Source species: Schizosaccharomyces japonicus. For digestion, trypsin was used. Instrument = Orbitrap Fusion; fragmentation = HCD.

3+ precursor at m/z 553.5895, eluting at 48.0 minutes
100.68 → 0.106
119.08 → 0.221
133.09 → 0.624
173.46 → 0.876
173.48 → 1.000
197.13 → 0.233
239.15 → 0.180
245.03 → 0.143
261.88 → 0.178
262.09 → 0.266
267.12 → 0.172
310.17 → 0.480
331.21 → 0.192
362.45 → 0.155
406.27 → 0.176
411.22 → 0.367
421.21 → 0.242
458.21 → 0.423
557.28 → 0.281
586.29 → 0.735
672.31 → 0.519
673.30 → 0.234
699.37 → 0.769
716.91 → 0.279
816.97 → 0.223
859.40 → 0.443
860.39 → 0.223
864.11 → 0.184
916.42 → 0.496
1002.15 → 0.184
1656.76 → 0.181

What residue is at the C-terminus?
Lysine, symbol K.

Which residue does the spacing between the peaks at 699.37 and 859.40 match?
gap=160.03; residue=cysteine (C) with carbamidomethylation; residue mass=160.03

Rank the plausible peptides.
TC[Carbamidomethyl]PVVDAGC[Carbamidomethyl]LFEYK (almost certain)

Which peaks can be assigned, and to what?
y(5) (699.37) | y(4) (586.29) | b(6) (672.31) | y(7) (916.42) | y(2) (310.17) | y(6) (859.40) | b(4) (458.21) | internal-PVVD (411.22) | b(5) (557.28) | b(2) (262.09) | y(3)-H2O (421.21) | internal-PV (197.13)

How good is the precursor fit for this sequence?
A theoretical m/z of 553.5899 puts the error at -0.8 ppm.

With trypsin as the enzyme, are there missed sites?
No.

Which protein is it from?
Reticulon-like protein (rtn1, B6JZ25), residues 201 to 214.

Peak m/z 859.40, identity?
The ion y(6) gives the peak at m/z 859.40; it corresponds to the last 6 residues (CLFEYK), charge 1+.